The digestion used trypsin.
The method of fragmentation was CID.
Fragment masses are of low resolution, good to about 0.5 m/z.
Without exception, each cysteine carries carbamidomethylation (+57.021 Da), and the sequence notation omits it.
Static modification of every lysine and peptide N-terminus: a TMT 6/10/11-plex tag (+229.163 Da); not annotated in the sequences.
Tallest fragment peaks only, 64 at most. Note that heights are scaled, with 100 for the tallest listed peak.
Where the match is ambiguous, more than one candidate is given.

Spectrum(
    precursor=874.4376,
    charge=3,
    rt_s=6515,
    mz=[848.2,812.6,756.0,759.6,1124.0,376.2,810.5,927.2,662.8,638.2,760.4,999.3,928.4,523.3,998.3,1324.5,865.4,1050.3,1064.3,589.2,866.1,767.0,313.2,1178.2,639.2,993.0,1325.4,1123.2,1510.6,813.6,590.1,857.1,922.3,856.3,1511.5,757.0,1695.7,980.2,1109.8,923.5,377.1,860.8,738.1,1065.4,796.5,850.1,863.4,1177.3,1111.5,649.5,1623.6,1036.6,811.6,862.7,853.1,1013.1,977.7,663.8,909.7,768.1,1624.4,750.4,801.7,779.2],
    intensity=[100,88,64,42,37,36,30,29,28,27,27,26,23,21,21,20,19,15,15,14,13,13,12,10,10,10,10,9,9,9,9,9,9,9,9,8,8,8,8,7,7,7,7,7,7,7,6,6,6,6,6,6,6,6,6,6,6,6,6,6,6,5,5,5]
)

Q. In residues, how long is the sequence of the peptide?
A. The peptide is 17 residues long.

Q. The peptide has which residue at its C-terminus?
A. Lysine [K].

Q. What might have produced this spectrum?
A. EFSEENVLFWLACEDFK - 99%

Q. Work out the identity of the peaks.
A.
y1	376.2
y2	523.3
y3	638.2
y5	927.2
y6	998.3
y7	1111.5
y8++	649.5
y10++	779.2
b7	1064.3
b8	1177.3
b8++	589.2
b9	1324.5
b9++	662.8
b10	1510.6
b10++	756.0
b11	1623.6
b11++	812.6
b12++	848.2
b16++	1124.0
y6-H2O	980.2
y1 isotope	377.1
y3 isotope	639.2
b7 isotope	1065.4
b9 isotope	1325.4
b10 isotope	1511.5
b11 isotope	1624.4

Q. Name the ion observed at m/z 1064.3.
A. m/z 1064.3 = b7; the first 7 residues (EFSEENV), charge 1+.

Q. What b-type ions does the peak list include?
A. b7, b8, b9, b10, b11, b12 and b16.

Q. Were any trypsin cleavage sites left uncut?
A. No missed sites.

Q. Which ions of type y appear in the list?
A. y1, y2, y3, y5, y6, y7, y8 and y10.